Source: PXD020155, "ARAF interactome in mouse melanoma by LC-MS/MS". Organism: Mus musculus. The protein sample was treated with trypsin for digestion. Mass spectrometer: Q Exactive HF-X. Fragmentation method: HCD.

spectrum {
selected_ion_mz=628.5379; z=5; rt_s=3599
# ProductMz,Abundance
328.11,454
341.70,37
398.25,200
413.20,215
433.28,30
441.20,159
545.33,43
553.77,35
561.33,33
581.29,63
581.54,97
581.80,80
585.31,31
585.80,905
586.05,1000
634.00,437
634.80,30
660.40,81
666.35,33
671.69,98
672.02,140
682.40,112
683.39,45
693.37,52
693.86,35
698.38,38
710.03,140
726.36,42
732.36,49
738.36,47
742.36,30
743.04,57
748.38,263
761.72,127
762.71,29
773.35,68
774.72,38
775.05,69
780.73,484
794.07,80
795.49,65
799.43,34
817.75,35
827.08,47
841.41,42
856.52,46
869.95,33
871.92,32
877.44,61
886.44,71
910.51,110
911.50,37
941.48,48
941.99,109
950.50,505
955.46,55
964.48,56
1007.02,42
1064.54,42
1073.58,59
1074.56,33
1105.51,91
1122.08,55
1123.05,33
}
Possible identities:
1. VTNRNITLSLVANPSHLEAVDPVVQGKTK and a calcium ion in place of two protons (+37.947 Da), position not fixed by the fragments (confidence 40%)
2. something unlisted (confidence 60%)
Observed mass: 3137.653 Da
Interpreted peaks: 433.28 -> y4+ | 561.33 -> y5+ | 585.31 -> b5+ | 660.40 -> y6+ | 698.38 -> b6+ | 743.04 -> y21+++ | 761.72 -> b21+++ | 780.73 -> y22+++ | 794.07 -> b22+++ | 799.43 -> b7+ | 827.08 -> b23+++ | 856.52 -> y8+ | 871.92 -> y16++ | 955.46 -> y18-H2O++ | 964.48 -> y18++